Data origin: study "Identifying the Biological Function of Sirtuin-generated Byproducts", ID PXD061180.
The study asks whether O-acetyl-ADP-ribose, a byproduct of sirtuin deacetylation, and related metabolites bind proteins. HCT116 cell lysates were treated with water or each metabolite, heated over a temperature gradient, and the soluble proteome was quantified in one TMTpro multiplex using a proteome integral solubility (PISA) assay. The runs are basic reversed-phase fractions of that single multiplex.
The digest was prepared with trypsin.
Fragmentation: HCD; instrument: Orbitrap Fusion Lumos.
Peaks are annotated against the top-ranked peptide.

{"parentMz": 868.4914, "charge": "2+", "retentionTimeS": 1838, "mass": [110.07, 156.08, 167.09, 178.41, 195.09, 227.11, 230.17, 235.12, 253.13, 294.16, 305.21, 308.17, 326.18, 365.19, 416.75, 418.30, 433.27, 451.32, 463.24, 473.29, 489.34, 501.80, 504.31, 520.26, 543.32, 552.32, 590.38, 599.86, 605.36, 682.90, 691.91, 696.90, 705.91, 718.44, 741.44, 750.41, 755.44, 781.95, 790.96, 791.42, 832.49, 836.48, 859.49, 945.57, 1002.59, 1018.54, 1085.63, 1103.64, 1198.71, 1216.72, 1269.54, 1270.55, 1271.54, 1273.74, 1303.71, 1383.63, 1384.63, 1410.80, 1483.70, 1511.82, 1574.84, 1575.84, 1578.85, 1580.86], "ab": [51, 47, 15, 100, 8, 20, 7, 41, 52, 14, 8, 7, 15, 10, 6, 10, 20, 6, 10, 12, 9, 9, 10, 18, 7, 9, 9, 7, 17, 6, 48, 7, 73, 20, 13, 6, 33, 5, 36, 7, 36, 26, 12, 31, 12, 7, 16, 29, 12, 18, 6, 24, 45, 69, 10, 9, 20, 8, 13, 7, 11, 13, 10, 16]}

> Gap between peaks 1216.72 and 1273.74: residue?
Gap: 57.02 | Match: glycine (G) | Residue mass: 57.02

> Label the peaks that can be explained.
110.07 (imm. H) | 156.08 (y1) | 167.09 (int(GH-CO)) | 195.09 (int(GH)) | 227.11 (y2) | 294.16 (int(GHV)) | 305.21 (whole tag) | 308.17 (y3-H2O) | 326.18 (y3) | 365.19 (int(GHVA)) | 433.27 (b1) | 463.24 (y4) | 504.31 (b2) | 520.26 (y5) | 605.36 (b3) | 696.90 (b11-H2O++) | 705.91 (b11++) | 718.44 (b4) | 755.44 (b12++) | 781.95 (b13-H2O++) | 790.96 (b13++) | 791.42 (y8) | 832.49 (b5) | 859.49 (prec-H2O++) | 945.57 (b6) | 1002.59 (b7) | 1018.54 (y10) | 1085.63 (b8-H2O) | 1103.64 (b8) | 1198.71 (b9-H2O) | 1216.72 (b9) | 1273.74 (b10) | 1303.71 (y13) | 1410.80 (b11)

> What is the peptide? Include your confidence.
(+304.21)-QATINIGTIGHVAH (99%)

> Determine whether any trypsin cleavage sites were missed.
No site was missed.

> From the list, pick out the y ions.
y1, y2, y3, y4, y5, y8, y10 and y13.

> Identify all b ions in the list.
b1, b2, b3, b4, b5, b6, b7, b8, b9, b10, b11, b12 and b13.

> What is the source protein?
Eukaryotic translation initiation factor 2 subunit 3B (EIF2S3B, Q2VIR3), residues 39 to 52; it is shared, with other genes numbering 1.